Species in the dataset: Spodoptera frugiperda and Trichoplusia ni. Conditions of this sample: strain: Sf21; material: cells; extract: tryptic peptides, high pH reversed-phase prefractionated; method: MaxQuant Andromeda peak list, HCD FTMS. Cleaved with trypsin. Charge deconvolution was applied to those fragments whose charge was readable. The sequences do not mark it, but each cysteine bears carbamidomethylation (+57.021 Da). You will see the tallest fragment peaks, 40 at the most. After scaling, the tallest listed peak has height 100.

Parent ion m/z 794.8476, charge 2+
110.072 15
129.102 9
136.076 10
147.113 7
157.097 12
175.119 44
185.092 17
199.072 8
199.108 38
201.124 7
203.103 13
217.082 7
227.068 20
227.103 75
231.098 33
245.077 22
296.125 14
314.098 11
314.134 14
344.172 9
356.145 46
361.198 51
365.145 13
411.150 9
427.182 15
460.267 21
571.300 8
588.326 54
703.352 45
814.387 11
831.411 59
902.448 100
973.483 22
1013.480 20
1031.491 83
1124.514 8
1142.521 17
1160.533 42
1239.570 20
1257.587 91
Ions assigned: 157.097 (internal-SP-CO), 175.119 (y1), 185.092 (internal-SP), 199.108 (internal-PE-CO), 217.082 (a2), 227.068 (b2-H2O), 227.103 (internal-PE), 245.077 (b2), 296.125 (internal-SPE-H2O), 314.098 (b3-H2O), 314.134 (internal-SPE), 344.172 (y2-NH3), 356.145 (internal-PEE), 361.198 (y2), 411.150 (b4-H2O), 427.182 (internal-PEEA), 460.267 (y3), 571.300 (y4-NH3), 588.326 (y4), 703.352 (y5), 814.387 (y6-NH3), 831.411 (y6), 902.448 (y7), 1013.480 (y8-H2O), 1031.491 (y8), 1142.521 (y9-H2O), 1160.533 (y9), 1239.570 (y10-H2O), 1257.587 (y10)
Candidate peptides: {"EDSPEEAQDQVWR": 0.99}
Modified residues: none | Precursor error: +0.3 ppm | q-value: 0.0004 | Order not fixed by the main ion series: E1-D2